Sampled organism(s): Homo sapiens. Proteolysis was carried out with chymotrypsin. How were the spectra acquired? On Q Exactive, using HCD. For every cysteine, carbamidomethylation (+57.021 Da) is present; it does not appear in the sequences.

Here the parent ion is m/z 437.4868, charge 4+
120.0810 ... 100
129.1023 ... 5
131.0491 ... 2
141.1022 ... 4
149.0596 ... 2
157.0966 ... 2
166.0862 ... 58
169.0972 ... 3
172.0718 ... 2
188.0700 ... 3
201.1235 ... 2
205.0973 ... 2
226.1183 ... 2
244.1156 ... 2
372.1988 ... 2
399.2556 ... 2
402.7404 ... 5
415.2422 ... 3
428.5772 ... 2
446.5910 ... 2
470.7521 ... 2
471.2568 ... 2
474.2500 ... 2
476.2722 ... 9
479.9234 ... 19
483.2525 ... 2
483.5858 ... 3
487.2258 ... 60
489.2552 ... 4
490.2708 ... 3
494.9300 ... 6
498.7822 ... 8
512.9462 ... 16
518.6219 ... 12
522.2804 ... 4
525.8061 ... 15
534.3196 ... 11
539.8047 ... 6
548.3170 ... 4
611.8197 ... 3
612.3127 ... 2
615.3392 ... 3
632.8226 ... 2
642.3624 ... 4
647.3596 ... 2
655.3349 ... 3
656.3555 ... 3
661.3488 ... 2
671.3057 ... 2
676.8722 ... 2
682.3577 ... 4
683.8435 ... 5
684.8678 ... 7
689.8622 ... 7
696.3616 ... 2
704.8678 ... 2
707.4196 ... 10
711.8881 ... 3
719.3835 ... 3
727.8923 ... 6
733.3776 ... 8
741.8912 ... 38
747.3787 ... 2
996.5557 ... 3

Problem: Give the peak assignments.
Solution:
ion	m/z
y1	166.0862
b3	372.1988
b4	487.2258
b4++	244.1156
b6	671.3057
b8++	470.7521
b12++	656.3555
b13++	684.8678
b14++	741.8912
b14+++	494.9300
b12-H2O++	647.3596
b14-NH3++	733.3776
internal-GV-CO	129.1023
internal-GV	157.0966
internal-GN	172.0718
internal-SL	201.1235
imm F	120.0810
b8++ isotope	471.2568

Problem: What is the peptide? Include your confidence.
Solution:
#1 SQRDPSLRKSGVGNVF, confident

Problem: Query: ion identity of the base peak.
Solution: The m/z 120.0810 peak is imm F, meaning the immonium ion of phenylalanine.

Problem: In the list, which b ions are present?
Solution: b3, b4, b6, b8, b12, b13 and b14.

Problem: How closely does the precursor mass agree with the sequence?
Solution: Calc. m/z 437.4866, error +0.5 ppm.